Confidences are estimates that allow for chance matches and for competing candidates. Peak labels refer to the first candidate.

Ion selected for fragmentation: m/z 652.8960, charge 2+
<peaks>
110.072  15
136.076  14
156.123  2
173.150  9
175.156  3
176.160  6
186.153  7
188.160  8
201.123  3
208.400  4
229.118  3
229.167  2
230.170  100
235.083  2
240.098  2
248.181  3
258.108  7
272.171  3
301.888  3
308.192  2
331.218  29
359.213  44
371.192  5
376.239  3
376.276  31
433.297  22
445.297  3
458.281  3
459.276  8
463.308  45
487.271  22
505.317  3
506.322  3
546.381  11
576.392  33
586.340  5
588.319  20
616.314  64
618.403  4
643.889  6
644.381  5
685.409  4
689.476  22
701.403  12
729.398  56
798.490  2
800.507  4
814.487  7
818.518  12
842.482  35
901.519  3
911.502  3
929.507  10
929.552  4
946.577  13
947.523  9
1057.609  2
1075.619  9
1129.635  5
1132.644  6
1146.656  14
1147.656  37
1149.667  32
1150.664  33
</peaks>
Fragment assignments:
y1 +K(+229.16): 376.276
y2 +S: 463.308
y3 +L: 576.392
y4 +L: 689.476
y5 +E: 818.518
y6 +Q: 946.577
b1 +(+229.16)-E: 359.213
b2 +Q: 487.271
b3 +E: 616.314
b4 +L: 729.398
b5 +L: 842.482
b6 +S: 929.507
y2-H2O: 445.297
y5-H2O: 800.507
y6-NH3: 929.552
b6-H2O: 911.502
a1: 331.218
a2: 459.276
a3: 588.319
a4: 701.403
a5: 814.487
a6: 901.519
precursor-H2O 2+: 643.889
precursor-NH3 2+: 644.381
internal LS: 201.123
internal QE-H2O: 240.098
internal QE: 258.108
internal QEL: 371.192
cleaved tag: 230.170
Proposed peptides:
1) (+229.16)-EQELLSK(+229.16) [0.99]
Elemental formula: C52[13C]8H103N11[15N]2O18
Calculated monoisotopic mass: 1303.7753 Da
Explained intensity: 67%
Cleavages seen: 6 of 6

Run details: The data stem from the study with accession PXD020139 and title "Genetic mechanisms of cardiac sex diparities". Sample source (organism): Mus musculus. The study examines sex differences in mouse heart proteomes across the genetically diverse Collaborative Cross founder strains, in four core genotypes mice separating hormonal from chromosomal effects, and in embryonic day 9.5 hearts. Adult hearts were quantified with TMT 10-plex sets mixing sexes and strains or genotypes; embryonic hearts were analysed label-free. Experimental condition: material: heart; mixed conditions: sexes and strains or genotypes in one TMT set; fraction: 3. Digestion: trypsin. Instrument = Q Exactive HF; fragmentation = HCD.